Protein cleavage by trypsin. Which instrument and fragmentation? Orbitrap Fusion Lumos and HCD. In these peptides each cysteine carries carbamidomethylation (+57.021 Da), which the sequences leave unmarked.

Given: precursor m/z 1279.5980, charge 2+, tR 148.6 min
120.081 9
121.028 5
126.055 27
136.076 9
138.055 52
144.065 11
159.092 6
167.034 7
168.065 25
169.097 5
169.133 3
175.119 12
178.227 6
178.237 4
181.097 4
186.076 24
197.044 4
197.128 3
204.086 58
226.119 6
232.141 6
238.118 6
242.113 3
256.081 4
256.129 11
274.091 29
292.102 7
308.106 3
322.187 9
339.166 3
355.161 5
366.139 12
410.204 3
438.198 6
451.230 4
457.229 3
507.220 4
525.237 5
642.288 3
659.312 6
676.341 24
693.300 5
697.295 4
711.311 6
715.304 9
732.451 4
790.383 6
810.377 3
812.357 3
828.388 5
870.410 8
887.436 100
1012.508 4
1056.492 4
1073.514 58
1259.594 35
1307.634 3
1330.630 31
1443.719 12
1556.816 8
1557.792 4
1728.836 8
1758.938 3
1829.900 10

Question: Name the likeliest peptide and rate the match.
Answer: EGTPASWTGDLLAWWPNPQEFR
Assignment confidence: probable

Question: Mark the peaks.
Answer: {"y7+": 887.436, "y8+": 1073.514, "y9+": 1259.594, "y10+": 1330.630, "y5+": 676.341, "y11+": 1443.719, "y1+": 175.119, "internal-GTP": 256.129, "y15+": 1829.900, "imm. F": 120.081, "y2+": 322.187, "y14+": 1728.836, "y7-NH3+": 870.410, "b7-H2O+": 711.311, "internal-PQ": 226.119, "b5-H2O+": 438.198, "y6+": 790.383, "y5-NH3+": 659.312, "internal-GTP-H2O": 238.118, "imm. W": 159.092, "internal-PA": 169.097, "internal-PQE": 355.161, "y8-NH3+": 1056.492, "y3+": 451.230, "b8-H2O+": 812.357}

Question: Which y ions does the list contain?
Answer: y1, y2, y3, y5, y6, y7, y8, y9, y10, y11, y14 and y15.

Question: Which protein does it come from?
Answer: Cartilage intermediate layer protein 2 (CILP2, Q8IUL8), residues 916 to 937.

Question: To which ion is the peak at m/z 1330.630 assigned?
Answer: m/z 1330.630 is due to y10+, that is, the last 10 residues (AWWPNPQEFR), charge 1+.

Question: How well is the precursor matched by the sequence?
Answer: Computed m/z 1279.6086, giving -8.3 ppm error.